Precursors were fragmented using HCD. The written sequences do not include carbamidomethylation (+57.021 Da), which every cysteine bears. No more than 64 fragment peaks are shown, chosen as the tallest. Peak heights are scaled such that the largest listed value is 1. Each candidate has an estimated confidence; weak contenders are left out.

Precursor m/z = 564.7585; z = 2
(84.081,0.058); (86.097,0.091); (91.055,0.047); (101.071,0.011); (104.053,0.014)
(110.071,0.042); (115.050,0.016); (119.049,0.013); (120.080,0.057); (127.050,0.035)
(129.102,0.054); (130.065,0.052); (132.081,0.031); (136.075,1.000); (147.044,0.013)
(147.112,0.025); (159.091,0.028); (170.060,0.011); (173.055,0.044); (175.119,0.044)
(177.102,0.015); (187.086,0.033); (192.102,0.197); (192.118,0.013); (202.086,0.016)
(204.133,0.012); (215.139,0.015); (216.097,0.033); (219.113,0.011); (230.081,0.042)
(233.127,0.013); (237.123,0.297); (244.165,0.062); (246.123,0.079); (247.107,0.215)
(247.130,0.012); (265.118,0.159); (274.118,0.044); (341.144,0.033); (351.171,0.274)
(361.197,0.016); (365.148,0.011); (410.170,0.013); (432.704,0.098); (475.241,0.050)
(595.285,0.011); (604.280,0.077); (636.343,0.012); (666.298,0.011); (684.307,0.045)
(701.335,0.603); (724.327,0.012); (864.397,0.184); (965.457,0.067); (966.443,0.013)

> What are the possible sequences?
YTYPENWR
Posterior probability: 99%
Not ruled out: none found

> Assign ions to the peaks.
[(136.08, "imm. Y"), (159.09, "imm. W"), (175.12, "y1"), (237.12, "a2"), (247.11, "b2-H2O"), (265.12, "b2"), (341.14, "int. PEN"), (351.17, "y5 2+"), (361.20, "y2"), (410.17, "b3-H2O"), (432.70, "y6 2+"), (475.24, "y3"), (604.28, "y4"), (684.31, "y5-NH3"), (701.34, "y5"), (864.40, "y6")]

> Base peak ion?
m/z 136.075 is assigned as imm. Y, that is, the immonium ion of tyrosine.

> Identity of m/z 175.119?
Ion y1 is the peak at m/z 175.119: the last residue (R), charge 1+.